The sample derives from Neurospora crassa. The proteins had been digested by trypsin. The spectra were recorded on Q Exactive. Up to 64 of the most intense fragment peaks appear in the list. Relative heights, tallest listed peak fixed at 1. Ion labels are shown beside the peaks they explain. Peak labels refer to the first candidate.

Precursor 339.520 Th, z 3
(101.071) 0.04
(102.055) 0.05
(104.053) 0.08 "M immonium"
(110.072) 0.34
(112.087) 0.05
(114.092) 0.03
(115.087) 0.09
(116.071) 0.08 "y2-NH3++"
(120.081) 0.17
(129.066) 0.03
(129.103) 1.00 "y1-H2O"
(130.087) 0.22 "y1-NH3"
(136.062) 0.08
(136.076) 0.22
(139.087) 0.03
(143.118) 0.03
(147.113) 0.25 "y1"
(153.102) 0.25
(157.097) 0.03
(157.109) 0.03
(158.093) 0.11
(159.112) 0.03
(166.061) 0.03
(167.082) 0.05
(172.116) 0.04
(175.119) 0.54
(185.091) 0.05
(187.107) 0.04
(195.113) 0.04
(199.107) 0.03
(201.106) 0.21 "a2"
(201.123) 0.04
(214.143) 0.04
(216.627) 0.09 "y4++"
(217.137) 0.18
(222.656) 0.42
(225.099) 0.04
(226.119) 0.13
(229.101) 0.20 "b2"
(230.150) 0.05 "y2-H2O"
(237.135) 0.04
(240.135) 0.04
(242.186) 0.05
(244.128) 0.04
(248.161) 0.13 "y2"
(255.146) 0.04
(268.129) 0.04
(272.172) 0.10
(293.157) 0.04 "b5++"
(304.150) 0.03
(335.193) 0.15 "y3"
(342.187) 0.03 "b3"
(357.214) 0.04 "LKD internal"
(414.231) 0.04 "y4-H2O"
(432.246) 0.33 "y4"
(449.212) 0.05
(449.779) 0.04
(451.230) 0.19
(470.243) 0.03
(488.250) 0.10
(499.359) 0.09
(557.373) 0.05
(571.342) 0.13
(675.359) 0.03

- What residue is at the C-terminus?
  Lysine, i.e. K.

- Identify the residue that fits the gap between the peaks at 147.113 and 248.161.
  Peak-to-peak difference 101.048; matches threonine (T), residue mass 101.048.

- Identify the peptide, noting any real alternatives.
  PMLKDPSTK
Probability correct: 99%

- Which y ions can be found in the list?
  y1, y2, y3 and y4.

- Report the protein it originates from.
  2-isopropylmalate synthase (leu-4, Q7SFM2), residues 2 to 10.

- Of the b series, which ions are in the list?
  b2, b3 and b5.